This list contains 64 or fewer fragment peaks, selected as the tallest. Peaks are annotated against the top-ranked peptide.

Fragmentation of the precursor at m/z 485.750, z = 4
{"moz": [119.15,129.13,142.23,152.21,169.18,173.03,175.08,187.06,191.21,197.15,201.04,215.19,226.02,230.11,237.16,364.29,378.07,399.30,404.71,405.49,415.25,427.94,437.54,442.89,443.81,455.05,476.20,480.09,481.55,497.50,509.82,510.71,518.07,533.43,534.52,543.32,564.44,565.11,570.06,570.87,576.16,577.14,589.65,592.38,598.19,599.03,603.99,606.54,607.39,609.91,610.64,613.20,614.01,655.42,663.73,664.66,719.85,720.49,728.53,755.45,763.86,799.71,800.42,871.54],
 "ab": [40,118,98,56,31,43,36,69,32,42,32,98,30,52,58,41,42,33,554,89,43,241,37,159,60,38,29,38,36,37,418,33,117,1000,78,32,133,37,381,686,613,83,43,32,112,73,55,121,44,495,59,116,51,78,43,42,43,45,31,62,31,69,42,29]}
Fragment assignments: y14(3+) 533.43, y15(3+) 576.16, y10(3+) 404.71, y16(3+) 609.91, y13(3+) 509.82, y10(2+) 606.54, b11-H2O(2+) or y10-NH3(2+) 598.19, b2 215.19, a2 187.06, b2-H2O 197.15, y1 175.08, y13(2+) 763.86, y12(2+) 728.53
Leading candidate: LTQAAEDC(cam)PARRPEAVR
Chance of being right: 98%
Molecular formula: C79H134N28O27S
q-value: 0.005
Precursor neutral mass: 1938.971 Da

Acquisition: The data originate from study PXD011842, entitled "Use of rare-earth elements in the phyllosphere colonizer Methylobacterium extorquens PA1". Sampled organism(s): Methylorubrum extorquens PA1. Enzymatic digestion was performed using trypsin. How were the spectra acquired? On Orbitrap Fusion, using HCD. Fragment masses are of low resolution, good to about 0.5 m/z.